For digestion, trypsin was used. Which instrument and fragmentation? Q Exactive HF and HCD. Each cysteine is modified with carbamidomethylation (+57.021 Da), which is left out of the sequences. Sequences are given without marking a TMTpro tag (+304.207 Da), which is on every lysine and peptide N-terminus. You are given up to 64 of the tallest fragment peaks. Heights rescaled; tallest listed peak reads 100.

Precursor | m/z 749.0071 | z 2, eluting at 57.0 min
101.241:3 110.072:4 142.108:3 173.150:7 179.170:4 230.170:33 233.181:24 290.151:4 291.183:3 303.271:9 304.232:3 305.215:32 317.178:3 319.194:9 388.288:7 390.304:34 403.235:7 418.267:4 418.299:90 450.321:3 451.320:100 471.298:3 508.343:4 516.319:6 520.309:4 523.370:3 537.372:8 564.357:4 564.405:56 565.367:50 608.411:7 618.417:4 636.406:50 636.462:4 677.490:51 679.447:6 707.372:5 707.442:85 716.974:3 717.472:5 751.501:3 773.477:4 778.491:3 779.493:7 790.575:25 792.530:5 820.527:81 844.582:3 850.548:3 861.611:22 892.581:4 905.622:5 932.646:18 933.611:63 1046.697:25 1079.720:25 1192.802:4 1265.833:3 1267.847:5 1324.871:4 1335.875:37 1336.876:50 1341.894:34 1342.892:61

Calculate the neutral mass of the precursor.
Using (m/z − 1.00728) × 2, the mass is 1496.000 Da.

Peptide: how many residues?
Peptide length = 8 residues.

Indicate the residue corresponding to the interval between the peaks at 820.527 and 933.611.
Observed difference: 113.084. Matching residue: leucine or isoleucine (L/I). Residue mass: 113.084.

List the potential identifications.
#1 LFAALLIK, 0.99

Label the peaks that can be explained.
y1 = 451.320 | y2 = 564.405 | y3 = 677.490 | y4 = 790.575 | y5 = 861.611 | y6 = 932.646 | y7 = 1079.720 | b1 = 418.299 | b2 = 565.367 | b3 = 636.406 | b4 = 707.442 | b5 = 820.527 | b6 = 933.611 | b7 = 1046.697 | y5-17 = 844.582 | a1 = 390.304 | a2 = 537.372 | a3 = 608.411 | a4 = 679.447 | a5 = 792.530 | a6 = 905.622 | internal FAA = 290.151 | internal FAAL = 403.235 | intact tag = 305.215

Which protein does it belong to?
Brefeldin A-inhibited guanine nucleotide-exchange protein 1 (ARFGEF1, Q9Y6D6), residues 1613 to 1620.

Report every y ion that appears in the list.
y1, y2, y3, y4, y5, y6 and y7.